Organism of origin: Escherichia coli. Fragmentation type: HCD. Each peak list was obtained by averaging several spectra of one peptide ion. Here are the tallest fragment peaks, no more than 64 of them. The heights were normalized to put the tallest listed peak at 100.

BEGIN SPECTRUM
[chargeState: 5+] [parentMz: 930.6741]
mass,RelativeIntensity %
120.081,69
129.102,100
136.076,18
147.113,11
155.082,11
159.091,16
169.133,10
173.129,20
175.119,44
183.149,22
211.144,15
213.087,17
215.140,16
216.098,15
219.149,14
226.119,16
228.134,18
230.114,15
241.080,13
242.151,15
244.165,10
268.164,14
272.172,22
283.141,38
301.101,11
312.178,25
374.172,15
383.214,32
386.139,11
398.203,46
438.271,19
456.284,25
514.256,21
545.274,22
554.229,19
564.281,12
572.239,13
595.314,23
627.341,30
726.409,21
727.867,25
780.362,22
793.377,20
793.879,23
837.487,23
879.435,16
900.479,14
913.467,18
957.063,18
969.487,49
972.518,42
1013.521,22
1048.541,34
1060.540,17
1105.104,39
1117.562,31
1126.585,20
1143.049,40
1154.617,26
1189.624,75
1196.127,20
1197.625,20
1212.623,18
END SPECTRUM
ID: FVKPLDEALILEMATSHEALVTVEENAIMGGAGSGVNEVLMAHR
Reliability: 90%
Chemical formula: C202H330N54O65S3 | Explained intensity: 35% | Bonds covered: 13 of 43 | Order not fixed by the main ion series: F1-A8, L9-A19, L20-V21, T22-I28, G30-G33, S34-V36, N37-E38
Peak labels:
  120.08 F immonium
  175.12 y1+
  216.10 internal-AGS
  219.15 a2+
  228.13 b4-NH3++
  312.18 y2+
  374.17 internal-LEM
  383.21 y3+
  514.26 y4+
  627.34 y5+
  726.41 y6+
  727.87 y15++
  793.38 y16++
  793.88 y16++ M+1
  900.48 b8+
  969.49 y8+
  1048.54 b19++
  1154.62 b21++
  1196.13 b22-H2O++
  1212.62 y11+